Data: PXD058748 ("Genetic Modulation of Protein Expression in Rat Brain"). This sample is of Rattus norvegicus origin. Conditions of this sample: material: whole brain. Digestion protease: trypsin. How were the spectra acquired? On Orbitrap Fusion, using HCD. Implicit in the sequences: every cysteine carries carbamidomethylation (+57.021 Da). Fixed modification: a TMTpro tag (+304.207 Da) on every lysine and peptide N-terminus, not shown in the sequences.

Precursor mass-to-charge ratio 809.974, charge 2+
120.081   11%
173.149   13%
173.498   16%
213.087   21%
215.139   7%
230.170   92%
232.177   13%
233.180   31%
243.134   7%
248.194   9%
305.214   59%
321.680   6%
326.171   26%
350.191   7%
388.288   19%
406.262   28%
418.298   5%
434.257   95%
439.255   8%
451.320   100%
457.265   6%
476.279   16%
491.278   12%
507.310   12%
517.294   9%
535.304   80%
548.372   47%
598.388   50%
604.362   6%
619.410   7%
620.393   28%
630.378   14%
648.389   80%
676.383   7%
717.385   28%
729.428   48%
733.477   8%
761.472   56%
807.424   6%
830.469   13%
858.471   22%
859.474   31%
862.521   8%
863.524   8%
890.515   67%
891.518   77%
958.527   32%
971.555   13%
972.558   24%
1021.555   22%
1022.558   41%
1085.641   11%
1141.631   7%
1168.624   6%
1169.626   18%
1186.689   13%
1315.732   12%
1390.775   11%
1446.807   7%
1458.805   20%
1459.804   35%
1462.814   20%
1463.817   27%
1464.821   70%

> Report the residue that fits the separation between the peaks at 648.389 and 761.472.
The separation is 113.083, consistent with leucine or isoleucine (L/I) at residue mass 113.084.

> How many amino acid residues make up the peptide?
Its length is 8 residues.

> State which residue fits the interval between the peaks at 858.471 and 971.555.
Subtraction gives 113.084, which matches the residue mass of leucine or isoleucine (L/I) (113.084).

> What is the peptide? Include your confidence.
- ETLLEMFK - almost certain

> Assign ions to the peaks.
451.320 y1 +K; 598.388 y2 +F; 729.428 y3 +M; 858.471 y4 +E; 971.555 y5 +L; 434.257 b1 +E; 535.304 b2 +T; 648.389 b3 +L; 761.472 b4 +L; 890.515 b5 +E; 1021.555 b6 +M; 1168.624 b7 +F; 517.294 b2-H2O; 630.378 b3-H2O; 406.262 a1; 507.310 a2; 620.393 a3; 733.477 a4; 862.521 a5; 215.139 int. TL; 243.134 int. LE; 457.265 int. TLLE; 120.081 imm(F); 305.214 tag ion; 863.524 a5 isotope
Another precursor seems to contribute: GNPSGIQPDLLISLTAPK [z=3] - 476.279 b2; 548.372 y2; 619.410 y3; 717.385 b5; 830.469 b6; 958.527 b7